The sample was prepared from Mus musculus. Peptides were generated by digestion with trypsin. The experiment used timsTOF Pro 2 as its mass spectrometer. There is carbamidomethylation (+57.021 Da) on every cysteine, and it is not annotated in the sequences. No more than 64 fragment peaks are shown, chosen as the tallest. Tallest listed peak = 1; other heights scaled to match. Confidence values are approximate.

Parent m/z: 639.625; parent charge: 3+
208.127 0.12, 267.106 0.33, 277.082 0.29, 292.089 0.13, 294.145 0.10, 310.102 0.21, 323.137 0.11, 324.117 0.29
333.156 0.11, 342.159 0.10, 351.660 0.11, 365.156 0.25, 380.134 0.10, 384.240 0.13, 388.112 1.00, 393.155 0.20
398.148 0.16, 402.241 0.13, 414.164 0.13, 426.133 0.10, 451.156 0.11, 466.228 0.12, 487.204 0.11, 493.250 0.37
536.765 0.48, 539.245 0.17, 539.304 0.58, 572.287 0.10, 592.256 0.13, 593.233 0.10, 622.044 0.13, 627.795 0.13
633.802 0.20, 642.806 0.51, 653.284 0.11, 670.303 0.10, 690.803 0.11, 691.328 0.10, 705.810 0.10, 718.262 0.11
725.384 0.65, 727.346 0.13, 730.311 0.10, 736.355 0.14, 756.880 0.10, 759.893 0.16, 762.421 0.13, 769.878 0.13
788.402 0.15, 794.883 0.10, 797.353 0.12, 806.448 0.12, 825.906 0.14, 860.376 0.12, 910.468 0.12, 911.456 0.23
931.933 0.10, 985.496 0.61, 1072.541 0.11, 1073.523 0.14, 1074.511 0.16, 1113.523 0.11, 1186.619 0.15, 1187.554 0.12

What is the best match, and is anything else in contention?
EM[Oxidation]ELNPDSPYWHQVR (confidence 99%)

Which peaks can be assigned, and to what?
y3 (402.241) | y4 (539.304) | y5 (725.384) | y7 (985.496) | y7²⁺ (493.250) | y8 (1072.541) | y8²⁺ (536.765) | y9 (1187.554) | y10²⁺ (642.806) | b2 (277.082) | b6 (730.311) | y10-H2O²⁺ (633.802) | y11-NH3²⁺ (691.328) | b3-H2O (388.112) | YWH internal (487.204)